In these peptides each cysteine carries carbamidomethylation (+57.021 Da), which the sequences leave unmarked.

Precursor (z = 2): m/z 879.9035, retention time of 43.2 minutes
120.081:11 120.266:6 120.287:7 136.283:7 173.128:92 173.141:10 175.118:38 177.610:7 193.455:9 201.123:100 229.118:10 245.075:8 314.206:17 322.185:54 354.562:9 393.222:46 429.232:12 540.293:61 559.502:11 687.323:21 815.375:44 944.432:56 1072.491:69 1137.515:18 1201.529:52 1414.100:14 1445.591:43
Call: SLLDEEQEQM(+15.99)FAFR
Estimated probability: 99%
Lower-ranked matches: none
PTMs: oxidation on M10 | Molecular formula: C76H115N19O27S | Calculated monoisotopic mass: 1757.7931 Da | Error: -0.3 ppm | Matched intensity: 88% | Cleavages seen: 12 of 13 | Protein match: Carboxypeptidase A1 (CPA1, P15085) | Protein positions: 95-108 | Taxon: Homo sapiens | Precursor neutral mass: 1757.792 Da | Order not fixed by the main ion series: S1-L2
Assignments:
175.118  y1
322.185  y2
393.222  y3
540.293  y4
1201.529  y9
1445.591  y11
201.123  b2
314.206  b3
429.232  b4
687.323  b6
815.375  b7
944.432  b8
1072.491  b9
173.128  a2
229.118  internal LD
245.075  internal DE
120.081  imm(F)

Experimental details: Taxonomy: Homo sapiens. Fragmented using HCD.